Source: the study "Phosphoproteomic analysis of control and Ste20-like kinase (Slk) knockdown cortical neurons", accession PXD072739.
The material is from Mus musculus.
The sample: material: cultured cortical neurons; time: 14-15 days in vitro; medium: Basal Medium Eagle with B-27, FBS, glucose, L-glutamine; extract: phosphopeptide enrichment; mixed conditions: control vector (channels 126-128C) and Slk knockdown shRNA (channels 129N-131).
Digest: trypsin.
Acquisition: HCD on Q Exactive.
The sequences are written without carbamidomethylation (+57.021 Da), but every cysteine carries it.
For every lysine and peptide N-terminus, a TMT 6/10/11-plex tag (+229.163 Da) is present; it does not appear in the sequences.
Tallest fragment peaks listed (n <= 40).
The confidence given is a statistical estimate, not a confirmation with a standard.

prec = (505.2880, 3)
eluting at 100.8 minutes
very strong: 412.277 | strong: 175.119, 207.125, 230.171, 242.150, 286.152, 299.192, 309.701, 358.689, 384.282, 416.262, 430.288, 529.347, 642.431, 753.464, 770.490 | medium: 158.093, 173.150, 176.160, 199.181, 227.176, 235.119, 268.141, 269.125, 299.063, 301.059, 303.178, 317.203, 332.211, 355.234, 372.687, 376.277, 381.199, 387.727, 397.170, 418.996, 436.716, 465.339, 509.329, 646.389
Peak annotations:
175.119 → y1+ +R
303.178 → y2+ +Q
416.262 → y3+ +L
529.347 → y4+ +L
642.431 → y5+ +L
770.490 → y6+ +Q
397.170 → b1+ +S[+79.9663]
372.687 → b4++ +LPH
436.716 → b5++ +Q
158.093 → y1-NH3+
286.152 → y2-NH3+
753.464 → y6-NH3+
412.277 → b2-H3PO4+
509.329 → b3-H3PO4+
646.389 → b4-H3PO4+
387.727 → b5-H3PO4++
199.181 → internal LL-CO
207.125 → internal PH-CO
227.176 → internal LL
235.119 → internal PH
242.150 → internal QL
355.234 → internal QLL
230.171 → tag ion
Proposed sequence: S[+79.9663]LPHQLLLQR
Conf.: almost certain
Could also be: none found
Mods: phosphorylation on S1; Theoretical neutral mass: 1512.8381 Da; Precursor mass error: +2.7 ppm; Source protein: SH3 and multiple ankyrin repeat domains protein 3 (Shank3, Q4ACU6); Protein positions: 394-403; Species: Mus musculus; Precursor neutral mass: 1512.842 Da; Order not fixed by the main ion series: L2-H4